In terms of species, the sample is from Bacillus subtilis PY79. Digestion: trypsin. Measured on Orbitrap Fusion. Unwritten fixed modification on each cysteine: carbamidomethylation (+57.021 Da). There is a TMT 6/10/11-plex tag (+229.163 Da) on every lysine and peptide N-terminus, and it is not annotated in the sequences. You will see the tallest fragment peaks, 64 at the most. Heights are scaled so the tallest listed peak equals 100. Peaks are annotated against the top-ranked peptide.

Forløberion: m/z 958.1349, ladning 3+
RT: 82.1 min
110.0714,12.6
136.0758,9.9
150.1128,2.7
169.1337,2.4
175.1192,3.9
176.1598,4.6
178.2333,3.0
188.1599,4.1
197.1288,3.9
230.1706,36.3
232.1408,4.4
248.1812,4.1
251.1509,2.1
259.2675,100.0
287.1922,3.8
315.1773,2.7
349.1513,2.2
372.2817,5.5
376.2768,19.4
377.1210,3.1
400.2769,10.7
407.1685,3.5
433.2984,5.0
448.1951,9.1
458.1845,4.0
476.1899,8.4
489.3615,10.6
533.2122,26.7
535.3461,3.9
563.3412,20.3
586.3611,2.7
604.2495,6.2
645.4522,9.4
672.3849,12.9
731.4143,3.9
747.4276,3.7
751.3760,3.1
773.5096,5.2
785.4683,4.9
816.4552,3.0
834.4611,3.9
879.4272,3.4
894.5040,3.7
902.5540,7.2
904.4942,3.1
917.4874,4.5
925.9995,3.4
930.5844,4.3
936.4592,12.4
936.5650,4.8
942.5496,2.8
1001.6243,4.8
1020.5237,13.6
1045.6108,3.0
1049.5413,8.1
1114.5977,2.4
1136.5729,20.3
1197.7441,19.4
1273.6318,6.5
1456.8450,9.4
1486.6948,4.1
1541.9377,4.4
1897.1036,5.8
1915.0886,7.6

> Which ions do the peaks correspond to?
230.1706 [intact tag] | 1136.5729 [y10+] | 563.3412 [b3+] | 1020.5237 [b8+] | 110.0714 [Imm-H] | 936.4592 [y8+] | 400.2769 [b2+] | 136.0758 [Imm-Y] | 1049.5413 [y9+] | 1273.6318 [y11+] | 372.2817 [a2+] | 232.1408 [y2+] | 1486.6948 [b12+] | 834.4611 [b6+] | 535.3461 [a3+] | 175.1192 [y1+] | 287.1922 [b1+] | 747.4276 [b5+] | 879.4272 [y7+] | 751.3760 [y6+] | 816.4552 [b6-H2O+] | 349.1513 [internal-GQY]

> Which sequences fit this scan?
- GIYPSSAN[Deamidated]YSTDLHSLGQYVQEGR, very high, 98%